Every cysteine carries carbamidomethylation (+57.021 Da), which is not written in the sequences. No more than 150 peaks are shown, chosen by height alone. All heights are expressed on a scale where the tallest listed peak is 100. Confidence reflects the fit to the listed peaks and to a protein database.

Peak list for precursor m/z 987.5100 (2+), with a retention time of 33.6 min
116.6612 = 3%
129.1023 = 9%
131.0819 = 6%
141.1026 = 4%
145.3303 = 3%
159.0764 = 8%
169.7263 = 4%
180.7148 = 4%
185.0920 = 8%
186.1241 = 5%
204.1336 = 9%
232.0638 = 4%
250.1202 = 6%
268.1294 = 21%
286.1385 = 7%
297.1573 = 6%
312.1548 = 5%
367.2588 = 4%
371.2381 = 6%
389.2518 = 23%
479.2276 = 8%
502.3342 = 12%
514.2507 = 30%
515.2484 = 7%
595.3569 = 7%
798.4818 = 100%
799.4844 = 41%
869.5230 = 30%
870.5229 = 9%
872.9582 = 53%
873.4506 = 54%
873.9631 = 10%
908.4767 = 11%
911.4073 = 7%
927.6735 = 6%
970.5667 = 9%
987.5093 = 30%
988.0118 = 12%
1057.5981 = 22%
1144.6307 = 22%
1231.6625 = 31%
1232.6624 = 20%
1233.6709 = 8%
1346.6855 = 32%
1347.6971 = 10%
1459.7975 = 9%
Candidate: SAAPSTLDSSSTAPAQLGKKG, probability 0.99
Modified residues: none
Error: -0.6 ppm
Explained intensity: 80%
Cleavages seen: 12 of 20
Protein: Signal recognition particle receptor subunit beta (SRPRB, Q9Y5M8)
Species: Homo sapiens
Stretches of unproven order: S1-A2, P4-L7, P14-Q16, G18-K19, K20-G21
Ion assignments: 204.1336 is y2 | 389.2518 is y4 | 502.3342 is y5 | 798.4818 is y8 | 869.5230 is y9 | 970.5667 is y10 | 1057.5981 is y11 | 1144.6307 is y12 | 1231.6625 is y13 | 1346.6855 is y14 | 872.9582 is y18++ | 908.4767 is y19++ | 159.0764 is b2 | 186.1241 is y2-H2O | 371.2381 is y4-H2O | 131.0819 is a2 | 987.5093 is parent++ | 185.0920 is PS internal | 268.1294 is PST-H2O internal | 286.1385 is PST internal | 297.1573 is PAQ internal | 514.2507 is PSTLD internal | 595.3569 is PAQLGK internal | 799.4844 is y8 iso1 | 870.5229 is y9 iso1 | 988.0118 is parent++ iso1 | 1232.6624 is y13 iso1 | 1233.6709 is y13 iso2 | 1347.6971 is y14 iso1

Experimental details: Derived from Homo sapiens. Fragmentation was carried out by HCD.